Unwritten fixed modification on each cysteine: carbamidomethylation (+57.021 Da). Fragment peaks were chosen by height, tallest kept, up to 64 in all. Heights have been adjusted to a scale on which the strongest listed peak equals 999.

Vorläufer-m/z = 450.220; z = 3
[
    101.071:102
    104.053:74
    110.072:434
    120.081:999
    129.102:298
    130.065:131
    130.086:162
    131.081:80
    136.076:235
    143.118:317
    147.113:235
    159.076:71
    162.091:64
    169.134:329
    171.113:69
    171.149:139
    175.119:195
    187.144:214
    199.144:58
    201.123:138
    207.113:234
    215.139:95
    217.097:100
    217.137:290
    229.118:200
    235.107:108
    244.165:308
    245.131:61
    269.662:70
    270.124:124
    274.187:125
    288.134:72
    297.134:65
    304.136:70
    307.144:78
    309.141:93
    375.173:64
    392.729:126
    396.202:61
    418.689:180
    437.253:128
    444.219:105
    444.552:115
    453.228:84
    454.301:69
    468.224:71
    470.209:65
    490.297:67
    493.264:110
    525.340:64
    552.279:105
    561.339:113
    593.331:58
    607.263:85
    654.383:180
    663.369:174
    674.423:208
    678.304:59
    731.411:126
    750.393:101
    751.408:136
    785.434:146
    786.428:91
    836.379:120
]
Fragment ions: y1 +K = 147.113, y3 +CY = 470.209, y4 +H = 607.263, y4^2+ = 304.136, y5 +A = 678.304, y6^2+ +A = 375.173, y7 +S = 836.379, y7^2+ = 418.689, y8^2+ +V = 468.224, y1-H2O = 129.102, y1-NH3 = 130.086, b2-H2O = 297.134, b3-H2O = 396.202, a1 = 101.071, prec-H2O^3+ = 444.219, immonium H = 110.072, immonium Y = 136.076, prec-H2O^3+ M+1 = 444.552
What it could be:
1. QWVVSAAHCYK [0.99]
Share of listed intensity explained: 27%
Residues the ladder does not order: Q1-V3, C9-Y10

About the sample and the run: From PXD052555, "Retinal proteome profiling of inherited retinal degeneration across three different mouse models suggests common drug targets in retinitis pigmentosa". Source organism: Mus musculus. Sample details: material: retina; genotype: Pde6b rd10 homozygous; health: retinitis pigmentosa model; time: postnatal day 38; setting: dark rearing to postnatal day 28, then cyclic light rearing for 9 days; sex: male. Protein digestion was performed with trypsin. Spectra were acquired by HCD fragmentation; the instrument was Q Exactive.